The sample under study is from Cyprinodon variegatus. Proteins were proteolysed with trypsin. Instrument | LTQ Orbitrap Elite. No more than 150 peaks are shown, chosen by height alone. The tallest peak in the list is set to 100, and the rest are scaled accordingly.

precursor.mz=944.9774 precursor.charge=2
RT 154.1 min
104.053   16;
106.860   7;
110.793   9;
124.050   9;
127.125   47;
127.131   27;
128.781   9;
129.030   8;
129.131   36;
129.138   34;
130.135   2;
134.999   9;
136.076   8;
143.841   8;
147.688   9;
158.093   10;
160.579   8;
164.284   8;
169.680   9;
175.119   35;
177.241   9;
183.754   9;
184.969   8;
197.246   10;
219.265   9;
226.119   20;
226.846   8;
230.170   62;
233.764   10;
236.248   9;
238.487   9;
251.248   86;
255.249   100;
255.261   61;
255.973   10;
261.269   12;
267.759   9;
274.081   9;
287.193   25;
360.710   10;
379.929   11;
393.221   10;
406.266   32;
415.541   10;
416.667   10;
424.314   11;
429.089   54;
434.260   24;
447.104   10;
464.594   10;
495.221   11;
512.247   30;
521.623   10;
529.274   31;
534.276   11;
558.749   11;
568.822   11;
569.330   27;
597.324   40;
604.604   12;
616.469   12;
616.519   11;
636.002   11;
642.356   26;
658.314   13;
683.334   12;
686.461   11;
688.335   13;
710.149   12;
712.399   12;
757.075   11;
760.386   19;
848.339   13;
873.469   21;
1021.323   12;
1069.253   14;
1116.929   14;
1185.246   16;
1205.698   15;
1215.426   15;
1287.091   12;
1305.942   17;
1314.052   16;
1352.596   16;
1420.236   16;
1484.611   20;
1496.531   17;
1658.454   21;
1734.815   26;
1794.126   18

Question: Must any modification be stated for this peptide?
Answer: Yes, the peptide carries a TMT 6/10/11-plex tag on the N-terminus.

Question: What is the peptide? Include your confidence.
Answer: [+229.1629]-GFYYLMNELPQER
Probability: 99%

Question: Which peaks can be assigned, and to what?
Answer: 104.05 imm M, 127.13 reporter, 127.13 reporter, 129.13 reporter, 129.14 reporter, 130.14 reporter, 136.08 imm Y, 158.09 y1-NH3, 175.12 y1, 230.17 intact tag, 287.19 b1, 406.27 a2, 434.26 b2, 512.25 y4-NH3, 529.27 y4, 569.33 a3, 597.32 b3, 642.36 y5, 760.39 b4, 873.47 b5

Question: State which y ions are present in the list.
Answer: y1, y4 and y5.

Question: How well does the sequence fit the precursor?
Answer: The computed m/z is 944.9769; the error is therefore +0.5 ppm.